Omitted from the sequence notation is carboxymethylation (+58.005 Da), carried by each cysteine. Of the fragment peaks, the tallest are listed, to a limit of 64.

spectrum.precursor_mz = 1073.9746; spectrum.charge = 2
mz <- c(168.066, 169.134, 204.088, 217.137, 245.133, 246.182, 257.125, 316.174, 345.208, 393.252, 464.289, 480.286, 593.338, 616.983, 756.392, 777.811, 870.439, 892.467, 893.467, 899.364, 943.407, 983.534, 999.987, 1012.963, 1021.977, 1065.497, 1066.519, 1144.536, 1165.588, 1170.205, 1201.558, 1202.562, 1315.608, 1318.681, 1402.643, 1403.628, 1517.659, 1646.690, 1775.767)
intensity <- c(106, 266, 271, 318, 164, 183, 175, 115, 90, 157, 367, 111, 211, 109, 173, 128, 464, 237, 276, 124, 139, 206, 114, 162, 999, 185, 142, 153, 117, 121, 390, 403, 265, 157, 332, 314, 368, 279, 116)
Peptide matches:
1) LMAGQEDSNGCINYEAFVK, 99%
Explained intensity: 54%; Order not shown by the fragments: L1-M2, G4-Q5, V18-K19
Interpreted peaks: 246.182 y2, 393.252 y3, 464.289 y4, 593.338 y5, 756.392 y6, 870.439 y7, 983.534 y8, 1144.536 y9, 1201.558 y10, 1315.608 y11, 1402.643 y12, 1517.659 y13, 1646.690 y14, 245.133 b2, 316.174 b3, 943.407 y17-NH3^2, 217.137 a2, 257.125 internal-AGQ, 1202.562 y10 13C

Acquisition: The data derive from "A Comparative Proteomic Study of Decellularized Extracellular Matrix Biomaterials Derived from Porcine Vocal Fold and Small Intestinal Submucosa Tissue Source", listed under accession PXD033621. Biological source: Sus scrofa. Experimental condition: material: vocal fold; treatment: decellularized. The protein sample was treated with trypsin for digestion. Measurements were performed with Orbitrap Fusion as the instrument.